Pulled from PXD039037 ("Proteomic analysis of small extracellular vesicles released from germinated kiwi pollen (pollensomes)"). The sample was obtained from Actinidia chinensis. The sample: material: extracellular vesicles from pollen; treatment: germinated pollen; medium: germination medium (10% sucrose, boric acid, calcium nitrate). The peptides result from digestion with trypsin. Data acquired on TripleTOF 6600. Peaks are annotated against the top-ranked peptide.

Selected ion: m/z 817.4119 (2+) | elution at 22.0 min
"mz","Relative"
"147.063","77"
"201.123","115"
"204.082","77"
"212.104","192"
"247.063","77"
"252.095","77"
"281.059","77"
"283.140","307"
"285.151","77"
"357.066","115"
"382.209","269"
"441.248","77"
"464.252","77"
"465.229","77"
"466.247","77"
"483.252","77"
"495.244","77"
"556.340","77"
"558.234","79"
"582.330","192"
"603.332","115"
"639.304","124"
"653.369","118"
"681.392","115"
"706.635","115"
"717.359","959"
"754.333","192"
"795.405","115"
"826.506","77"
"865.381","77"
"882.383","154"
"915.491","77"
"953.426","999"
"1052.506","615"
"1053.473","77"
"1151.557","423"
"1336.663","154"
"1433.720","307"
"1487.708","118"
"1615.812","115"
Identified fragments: y6 639.304; y7 +D 754.333; y8 +Q 882.383; y9 +A 953.426; y10 +V 1052.506; y11 +V 1151.557; y13 +NA 1336.663; y14 +P 1433.720; y14^2+ 717.359; b2 +VT 201.123; b5 +PNA 483.252; b6 +V 582.330; b7 +V 681.392; b15 1487.708; y8-17 865.381; PN internal 212.104; PNA internal 283.140; PNAV internal 382.209
Putative peptide: VTPNAVVAQDGSGQYK (prob. 99%)
Modified residues: none
Elemental formula: C70H112N20O25
Calculated mass: 1632.8107 Da
Precursor mass error: -0.9 ppm
Matched intensity: 74%
Cleavages seen: 9 of 15
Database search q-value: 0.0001